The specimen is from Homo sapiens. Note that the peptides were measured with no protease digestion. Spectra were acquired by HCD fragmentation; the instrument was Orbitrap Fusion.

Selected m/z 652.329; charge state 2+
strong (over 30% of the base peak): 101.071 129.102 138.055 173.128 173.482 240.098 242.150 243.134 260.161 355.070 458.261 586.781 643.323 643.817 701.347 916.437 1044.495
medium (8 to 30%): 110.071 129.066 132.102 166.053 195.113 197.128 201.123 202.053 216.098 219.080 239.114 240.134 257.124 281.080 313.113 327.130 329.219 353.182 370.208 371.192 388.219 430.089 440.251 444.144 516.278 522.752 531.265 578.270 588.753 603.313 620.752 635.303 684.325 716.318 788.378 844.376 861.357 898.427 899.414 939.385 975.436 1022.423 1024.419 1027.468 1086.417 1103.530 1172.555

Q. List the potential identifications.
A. SLKEENSQQQL
Match probability: 99%
Runners-up: none close

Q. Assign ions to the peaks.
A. Q immonium (101.071) | y(1) (132.102) | a(2) (173.128) | b(2) (201.123) | internal SQ (216.098) | y(2)-H2O (242.150) | y(2)-NH3 (243.134) | internal QQ (257.124) | y(2) (260.161) | b(3) (329.219) | y(3)-H2O (370.208) | y(3)-NH3 (371.192) | y(3) (388.219) | b(4)-H2O (440.251) | b(4) (458.261) | y(4) (516.278) | b(9) 2+ (522.752) | b(10)-NH3 2+ (578.270) | b(10) 2+ (586.781) | y(5) (603.313) | precursor-H2O 2+ (643.323) | precursor-NH3 2+ (643.817) | b(6)-NH3 (684.325) | b(6) (701.347) | b(7) (788.378) | b(8)-H2O (898.427) | b(8)-NH3 (899.414) | b(8) (916.437) | y(8) (975.436) | b(9)-NH3 (1027.468) | b(9) (1044.495) | y(9) (1103.530) | b(10) (1172.555)